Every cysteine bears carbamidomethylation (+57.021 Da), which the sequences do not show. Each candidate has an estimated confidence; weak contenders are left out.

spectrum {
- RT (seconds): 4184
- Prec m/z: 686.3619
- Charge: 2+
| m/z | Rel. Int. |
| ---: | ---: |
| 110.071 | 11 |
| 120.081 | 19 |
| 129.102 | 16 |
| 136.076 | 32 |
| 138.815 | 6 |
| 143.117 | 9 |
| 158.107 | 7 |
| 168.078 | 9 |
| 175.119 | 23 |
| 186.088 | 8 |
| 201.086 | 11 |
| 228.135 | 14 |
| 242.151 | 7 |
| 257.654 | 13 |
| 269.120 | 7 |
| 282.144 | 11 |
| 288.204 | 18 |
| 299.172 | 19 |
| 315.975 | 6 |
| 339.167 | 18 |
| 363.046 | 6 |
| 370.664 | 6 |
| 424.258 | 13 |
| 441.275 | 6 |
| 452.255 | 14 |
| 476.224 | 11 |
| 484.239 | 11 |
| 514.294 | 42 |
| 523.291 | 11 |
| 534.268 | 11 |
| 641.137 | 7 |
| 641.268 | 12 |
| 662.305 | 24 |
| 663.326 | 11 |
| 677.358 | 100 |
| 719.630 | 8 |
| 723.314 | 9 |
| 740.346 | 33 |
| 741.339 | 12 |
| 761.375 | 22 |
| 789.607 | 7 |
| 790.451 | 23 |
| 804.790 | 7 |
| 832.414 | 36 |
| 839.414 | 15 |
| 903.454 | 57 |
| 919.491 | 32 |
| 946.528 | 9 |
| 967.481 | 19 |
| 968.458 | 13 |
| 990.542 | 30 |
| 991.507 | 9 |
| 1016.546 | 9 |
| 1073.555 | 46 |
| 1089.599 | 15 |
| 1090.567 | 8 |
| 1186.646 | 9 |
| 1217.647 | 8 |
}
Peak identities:
175.119: y1
476.224: y3
662.305: y4
761.375: y5
832.414: y6
903.454: y7
1016.546: y8
1073.555: y9
1186.646: y10
186.088: b2
299.172: b3
168.078: b2-H2O
282.144: b3-NH3
339.167: b4-NH3
452.255: b5-NH3
523.291: b6-NH3
677.358: prec-H2O++
228.135: int. GLG
242.151: int. GLA
Top hit: QGLGLAAVWWDR (99%)
Mods: none | Chemical formula: C64H94N18O16 | Organism: Homo sapiens | Neutral mass: 1370.709 Da | Termini: one end was not made by the enzyme

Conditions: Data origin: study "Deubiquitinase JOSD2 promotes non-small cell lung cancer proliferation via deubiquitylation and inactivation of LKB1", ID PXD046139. Material from Homo sapiens was analysed. The study asks how the deubiquitinase JOSD2 promotes non-small cell lung cancer growth, and it identifies LKB1 as a substrate whose kinase activity JOSD2 suppresses. Sample conditions: material: cell lysate affinity pull-down. Proteins were digested with trypsin. MS instrument: Q Exactive Plus | fragmentation: HCD.